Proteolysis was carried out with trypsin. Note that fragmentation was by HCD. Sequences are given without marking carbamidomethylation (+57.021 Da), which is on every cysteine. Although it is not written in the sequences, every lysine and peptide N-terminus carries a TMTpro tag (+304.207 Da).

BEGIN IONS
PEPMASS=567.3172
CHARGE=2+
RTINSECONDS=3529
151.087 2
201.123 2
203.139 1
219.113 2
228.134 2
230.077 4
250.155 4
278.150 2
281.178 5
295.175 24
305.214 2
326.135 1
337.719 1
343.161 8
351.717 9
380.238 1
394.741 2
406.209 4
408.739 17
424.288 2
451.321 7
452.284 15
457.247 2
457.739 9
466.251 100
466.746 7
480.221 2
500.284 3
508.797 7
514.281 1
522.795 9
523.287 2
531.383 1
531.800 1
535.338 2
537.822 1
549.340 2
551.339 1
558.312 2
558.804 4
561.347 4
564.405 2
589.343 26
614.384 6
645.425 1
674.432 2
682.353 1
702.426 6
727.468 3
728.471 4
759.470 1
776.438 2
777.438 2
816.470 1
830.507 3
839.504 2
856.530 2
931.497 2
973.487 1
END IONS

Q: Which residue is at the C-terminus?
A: Alanine (A)

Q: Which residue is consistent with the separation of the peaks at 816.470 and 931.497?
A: gap=115.027; residue=aspartate (D); residue mass=115.027

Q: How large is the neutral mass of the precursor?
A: Subtract 1.00728 from the m/z and multiply the result by 2: 1132.620 Da.

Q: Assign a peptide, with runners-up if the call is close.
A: FHLNDLA, 0.95

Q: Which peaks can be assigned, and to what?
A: 203.139 y2, 228.134 int LN, 230.077 int ND, 305.214 intact tag, 343.161 int LND, 408.739 b4++, 424.288 a1, 452.284 b1, 457.247 b5-H2O++, 457.739 b5-NH3++, 466.251 b5++, 480.221 int HLND, 514.281 b6-NH3++, 522.795 b6++, 558.312 p-H2O++, 558.804 p-NH3++, 561.347 a2, 589.343 b2, 674.432 a3, 682.353 y6, 702.426 b3, 816.470 b4, 931.497 b5

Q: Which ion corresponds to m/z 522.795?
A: m/z 522.795 represents b6++, namely the first 6 residues (FHLNDL), charge 2+.

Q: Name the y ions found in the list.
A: y2 and y6.